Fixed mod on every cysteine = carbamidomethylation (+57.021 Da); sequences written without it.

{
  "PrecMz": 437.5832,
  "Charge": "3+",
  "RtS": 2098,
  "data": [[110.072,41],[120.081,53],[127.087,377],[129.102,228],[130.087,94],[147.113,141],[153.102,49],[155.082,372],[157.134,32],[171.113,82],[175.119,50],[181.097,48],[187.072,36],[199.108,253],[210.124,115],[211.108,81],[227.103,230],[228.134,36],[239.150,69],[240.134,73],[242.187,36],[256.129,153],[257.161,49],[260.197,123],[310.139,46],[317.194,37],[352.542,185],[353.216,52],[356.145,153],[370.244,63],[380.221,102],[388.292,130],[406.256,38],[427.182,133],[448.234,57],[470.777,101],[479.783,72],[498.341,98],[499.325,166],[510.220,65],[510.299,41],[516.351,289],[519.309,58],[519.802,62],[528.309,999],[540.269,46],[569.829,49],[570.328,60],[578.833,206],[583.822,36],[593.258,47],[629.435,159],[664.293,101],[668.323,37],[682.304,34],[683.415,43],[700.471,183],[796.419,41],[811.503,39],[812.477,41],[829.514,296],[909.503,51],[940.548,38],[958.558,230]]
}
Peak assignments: 147.11 = y1 +K, 260.20 = y2 +L, 388.29 = y3 +K, 516.35 = y4 +Q, 629.44 = y5 +I, 700.47 = y6 +A, 829.51 = y7 +E, 958.56 = y8 +E, 479.78 = y8 2+, 528.31 = y9 2+ +P, 352.54 = y9 3+, 578.83 = y10 2+ +T, 155.08 = b2 +GP, 256.13 = b3 +T, 682.30 = b7, 129.10 = y1-H2O, 130.09 = y1-NH3, 242.19 = y2-H2O, 498.34 = y4-H2O, 499.33 = y4-NH3, 811.50 = y7-H2O, 406.26 = y7-H2O 2+, 940.55 = y8-H2O, 470.78 = y8-H2O 2+, 519.31 = y9-H2O 2+, 569.83 = y10-H2O 2+, 593.26 = b6-H2O, 664.29 = b7-H2O, 127.09 = a2, 228.13 = a3, 171.11 = int PT-CO, 181.10 = int PT-H2O, 199.11 = int PT, 227.10 = int PE, 257.16 = int QK, 356.15 = int PEE, 370.24 = int IQK, 427.18 = int PEEA, 540.27 = int PEEAI, 668.32 = int PEEAIQ, 570.33 = y10-H2O 2+ isotope
Peptide call: GPTPEEAIQKLK
Conf.: very strong, 99%
Lower-ranked matches: n/a
Modified residues: none; Error: +2.7 ppm; Backbone bonds with an ion: 10 of 11; Protein: Charged multivesicular body protein 4a (CHMP4A, Q9BY43); Residues: 16-27; Organism: Homo sapiens; Stretches of unproven order: G1-P2

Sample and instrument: Material from Homo sapiens was analysed. Digestion of the proteins employed trypsin. Fragmentation was carried out by HCD.